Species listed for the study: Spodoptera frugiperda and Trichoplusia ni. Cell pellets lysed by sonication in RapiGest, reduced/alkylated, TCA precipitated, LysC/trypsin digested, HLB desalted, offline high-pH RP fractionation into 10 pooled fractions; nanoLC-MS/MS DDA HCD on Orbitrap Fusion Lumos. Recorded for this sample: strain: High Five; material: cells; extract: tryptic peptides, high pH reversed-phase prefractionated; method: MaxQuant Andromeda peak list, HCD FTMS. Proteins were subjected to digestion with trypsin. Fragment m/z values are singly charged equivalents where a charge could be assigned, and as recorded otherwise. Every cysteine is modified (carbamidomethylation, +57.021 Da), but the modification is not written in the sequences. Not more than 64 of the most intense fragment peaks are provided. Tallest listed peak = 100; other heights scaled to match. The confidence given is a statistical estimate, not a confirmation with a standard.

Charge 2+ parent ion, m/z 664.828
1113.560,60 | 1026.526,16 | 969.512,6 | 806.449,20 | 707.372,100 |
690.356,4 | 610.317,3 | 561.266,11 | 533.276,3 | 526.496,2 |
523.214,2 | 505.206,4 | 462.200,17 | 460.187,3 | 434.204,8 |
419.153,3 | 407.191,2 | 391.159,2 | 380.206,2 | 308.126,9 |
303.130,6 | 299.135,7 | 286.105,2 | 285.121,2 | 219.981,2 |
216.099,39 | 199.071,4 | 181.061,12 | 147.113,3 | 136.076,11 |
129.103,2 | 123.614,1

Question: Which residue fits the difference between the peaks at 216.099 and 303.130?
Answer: Difference 87.031, in line with serine (S) (residue mass 87.032).

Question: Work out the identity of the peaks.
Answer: 147.113 (y1 +K) | 610.317 (y5) | 707.372 (y6 +P) | 806.449 (y7 +V) | 969.512 (y8 +Y) | 1026.526 (y9 +G) | 1113.560 (y10 +S) | 216.099 (b2 +SQ) | 303.130 (b3 +S) | 523.214 (b5 +GY) | 129.103 (y1-H2O) | 199.071 (b2-NH3) | 285.121 (b3-H2O) | 286.105 (b3-NH3) | 505.206 (b5-H2O) | 299.135 (internal PSN) | 308.126 (internal SGY) | 407.191 (internal SGYV) | 462.200 (internal PSNY) | 561.266 (internal PSNYV) | 136.076 (imm(Y))

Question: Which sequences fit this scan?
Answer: SQSGYVPSNYVK
Match confidence: 99%

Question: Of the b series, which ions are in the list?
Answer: b2, b3 and b5.

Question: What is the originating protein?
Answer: Cytoplasmic protein NCK1 isoform X1 (LOC118273717, A0A9R0DB32, Spodoptera frugiperda), residues 80 to 91; number of other genes with the same peptide: 1.

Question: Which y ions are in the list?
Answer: y1, y5, y6, y7, y8, y9 and y10.